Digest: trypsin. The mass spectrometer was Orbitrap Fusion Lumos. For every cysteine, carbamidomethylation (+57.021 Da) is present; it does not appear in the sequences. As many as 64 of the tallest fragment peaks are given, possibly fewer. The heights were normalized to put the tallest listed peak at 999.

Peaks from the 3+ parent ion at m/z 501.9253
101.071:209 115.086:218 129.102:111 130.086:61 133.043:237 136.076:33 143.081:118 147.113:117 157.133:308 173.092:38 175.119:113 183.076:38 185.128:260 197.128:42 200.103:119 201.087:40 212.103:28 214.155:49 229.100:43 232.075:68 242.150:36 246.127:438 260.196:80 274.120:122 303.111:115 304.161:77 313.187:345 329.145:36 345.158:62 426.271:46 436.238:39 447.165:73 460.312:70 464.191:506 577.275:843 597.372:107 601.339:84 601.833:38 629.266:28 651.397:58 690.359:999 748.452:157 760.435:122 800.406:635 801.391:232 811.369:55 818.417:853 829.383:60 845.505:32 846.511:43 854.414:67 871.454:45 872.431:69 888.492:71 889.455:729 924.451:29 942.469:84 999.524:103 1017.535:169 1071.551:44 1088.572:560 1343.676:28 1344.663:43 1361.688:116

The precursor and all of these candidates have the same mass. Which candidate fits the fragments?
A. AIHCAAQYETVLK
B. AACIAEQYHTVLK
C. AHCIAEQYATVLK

B; AACIAEQYHTVLK. Matching the b and y ions to the spectrum gives 4 for A, 11 for B and 3 for C.

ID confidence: 0.99
Annotated peaks: 101.071 -> Q immonium, 115.086 -> a2, 129.102 -> y1-18, 130.086 -> y1-17, 133.043 -> C(cam) immonium, 136.076 -> Y immonium, 143.081 -> b2, 147.113 -> y1, 260.196 -> y2, 303.111 -> b3, 329.145 -> internal AEQ, 345.158 -> internal ACI, 436.238 -> y7-17^2+, 460.312 -> y4, 597.372 -> y5, 760.435 -> y6, 888.492 -> y7, 999.524 -> y8-18, 1017.535 -> y8, 1071.551 -> y9-17, 1088.572 -> y9, 1343.676 -> y11-18, 1344.663 -> y11-17, 1361.688 -> y11